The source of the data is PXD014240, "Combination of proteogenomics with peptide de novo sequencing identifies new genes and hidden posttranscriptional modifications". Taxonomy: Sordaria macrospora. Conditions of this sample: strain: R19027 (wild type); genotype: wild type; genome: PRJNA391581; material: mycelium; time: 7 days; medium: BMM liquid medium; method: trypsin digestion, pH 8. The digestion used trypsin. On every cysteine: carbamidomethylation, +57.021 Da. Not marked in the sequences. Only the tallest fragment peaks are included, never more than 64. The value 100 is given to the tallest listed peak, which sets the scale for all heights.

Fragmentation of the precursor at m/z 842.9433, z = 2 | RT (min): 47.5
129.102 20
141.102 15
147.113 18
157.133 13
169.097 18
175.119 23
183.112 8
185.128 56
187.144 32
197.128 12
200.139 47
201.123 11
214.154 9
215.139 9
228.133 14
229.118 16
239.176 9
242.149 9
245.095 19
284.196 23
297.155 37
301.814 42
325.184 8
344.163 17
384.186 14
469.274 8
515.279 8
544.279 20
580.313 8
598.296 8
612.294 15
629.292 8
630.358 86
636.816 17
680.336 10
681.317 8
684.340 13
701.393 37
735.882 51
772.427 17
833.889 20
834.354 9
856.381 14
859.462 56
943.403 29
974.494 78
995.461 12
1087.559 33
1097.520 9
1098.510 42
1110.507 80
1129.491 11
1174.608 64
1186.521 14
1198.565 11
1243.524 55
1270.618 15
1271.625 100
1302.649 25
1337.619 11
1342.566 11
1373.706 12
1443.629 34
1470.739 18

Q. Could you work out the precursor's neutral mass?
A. 1683.872 Da, i.e. (m/z − 1.00728) × 2.

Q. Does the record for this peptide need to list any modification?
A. None to report.

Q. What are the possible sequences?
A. TLPAQSLDSAAPGSLTR (prob. 99%)

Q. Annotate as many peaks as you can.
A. y1 at 175.119; a2 at 187.144; b2-H2O at 197.128; b2 at 215.139; a3 at 284.196; int. PAQ at 297.155; int. PAQS at 384.186; b6-H2O at 580.313; int. PAQSLD at 612.294; y6 at 630.358; y7 at 701.393; y15^2 at 735.882; y8 at 772.427; y9 at 859.462; y10 at 974.494; y11 at 1087.559; y12 at 1174.608; y13 at 1302.649; y14 at 1373.706; y15 at 1470.739